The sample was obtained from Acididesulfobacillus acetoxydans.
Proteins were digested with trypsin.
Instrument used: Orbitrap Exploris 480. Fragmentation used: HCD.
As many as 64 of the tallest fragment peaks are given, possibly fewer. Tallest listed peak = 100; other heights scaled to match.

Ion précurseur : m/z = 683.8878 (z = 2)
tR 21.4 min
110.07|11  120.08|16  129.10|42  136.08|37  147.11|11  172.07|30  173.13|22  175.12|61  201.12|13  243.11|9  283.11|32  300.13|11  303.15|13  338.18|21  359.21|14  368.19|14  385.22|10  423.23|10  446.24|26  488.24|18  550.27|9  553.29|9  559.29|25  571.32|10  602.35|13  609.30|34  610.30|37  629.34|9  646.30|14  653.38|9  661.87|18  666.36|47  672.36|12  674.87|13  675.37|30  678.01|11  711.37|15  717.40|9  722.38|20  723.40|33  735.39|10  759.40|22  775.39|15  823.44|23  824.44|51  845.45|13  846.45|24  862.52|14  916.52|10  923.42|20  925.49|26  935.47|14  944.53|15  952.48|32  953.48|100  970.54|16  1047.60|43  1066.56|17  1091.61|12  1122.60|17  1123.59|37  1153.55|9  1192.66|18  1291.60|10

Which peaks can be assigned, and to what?
120.08 → immonium F
136.08 → immonium Y
175.12 → y1
303.15 → b2-NH3
359.21 → b6++
423.23 → y3
602.35 → y10++
674.87 → precursor-H2O++
675.37 → precursor-NH3++
717.40 → b6
845.45 → b7
862.52 → y7
944.53 → b8
1047.60 → y9
1091.61 → b9
1192.66 → b10

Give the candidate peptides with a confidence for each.
YRGQLVQVFTR, probability 99%
Likely also present: GNAGIETLYSPSR [z=2] - b2 172.07, b3 243.11, b4 300.13, y4 446.24, y5 609.30, y6 722.38, y8 952.48